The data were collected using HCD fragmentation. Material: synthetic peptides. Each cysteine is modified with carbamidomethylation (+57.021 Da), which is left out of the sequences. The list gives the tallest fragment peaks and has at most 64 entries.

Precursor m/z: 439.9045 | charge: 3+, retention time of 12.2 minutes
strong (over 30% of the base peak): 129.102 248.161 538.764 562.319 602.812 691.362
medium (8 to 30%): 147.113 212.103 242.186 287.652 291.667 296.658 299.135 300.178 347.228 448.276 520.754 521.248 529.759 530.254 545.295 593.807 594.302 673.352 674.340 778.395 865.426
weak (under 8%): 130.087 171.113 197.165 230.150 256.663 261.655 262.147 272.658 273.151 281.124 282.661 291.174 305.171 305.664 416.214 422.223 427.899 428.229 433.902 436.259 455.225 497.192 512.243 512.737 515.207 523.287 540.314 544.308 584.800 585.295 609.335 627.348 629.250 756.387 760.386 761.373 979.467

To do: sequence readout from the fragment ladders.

From precursor m/z 439.9045 and charge 3+, the neutral mass comes to 1316.692 Da.

Take water plus a proton (19.018) as the start and read the y series from the C-terminus:
y1 147.113: +128.095 = K
y2 248.161: +101.048 = T
y3 347.228: +99.067 = V
y4 448.276: +101.048 = T
y5 562.319: +114.043 = N
y6 691.362: +129.043 = E
y7 778.395: +87.033 = S
y8 865.426: +87.031 = S
y9 979.467: +114.041 = N
Gap from the last y ion to MH+: 338.23 = unidentified residues

Start at 1.007 (a proton) and follow the b series from the N-terminus:
b2 242.186: +241.179 = a gap that could be K + L/I
b? 540.314: +298.128 = unidentified residues
b? 627.348: +87.034 = S
b? 756.387: +129.039 = E

Between the cleavages of b 242.186 and y 979.467, by the precursor mass: 97.05 = P

That gives [241.179]PNSSENTVTK; these steps do not settle the rest.

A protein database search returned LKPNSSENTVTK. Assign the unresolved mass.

241.179: LK, 241.179 by calculation
The whole peptide comes to 1316.694 Da, against 1316.692 measured.

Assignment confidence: confident
Peak labels:
- y(1)-18, 129.10
- y(5), 562.32
- y(10)^2+, 538.76
- y(6), 691.36
- y(11)^2+, 602.81
- y(2), 248.16
- y(10)-17^2+, 530.25
- b(2), 242.19
- y(4), 448.28
- y(10)-18^2+, 529.76
- internal PN, 212.10
- y(3), 347.23
- y(11)-17^2+, 594.30
- y(1), 147.11
- internal PNS, 299.14
- y(7), 778.40
- y(11)-18^2+, 593.81
- y(6)-18, 673.35
- y(5)-17, 545.30
- y(6)-17, 674.34
- y(8), 865.43
- internal PNSSE, 515.21
- b(5), 540.31
- b(6)-17^2+, 305.66
- b(5)-17^2+, 262.15
- b(7), 756.39
- b(6)-18^2+, 305.17
- prec-18^3+, 433.90
- y(5)-18, 544.31
- y(2)-18, 230.15
- y(9), 979.47
- y(1)-17, 130.09
- b(6), 627.35
- internal NTVT, 416.21
- b(5)-17, 523.29
- y(5)-18^2+, 272.66
- y(5)-17^2+, 273.15
- y(7)-18, 760.39
- b(5)-18^2+, 261.66
- b(4)-17, 436.26
- b(6)-18, 609.34
- y(7)-17, 761.37
- internal PNSSEN, 629.25
- internal PNS-18, 281.12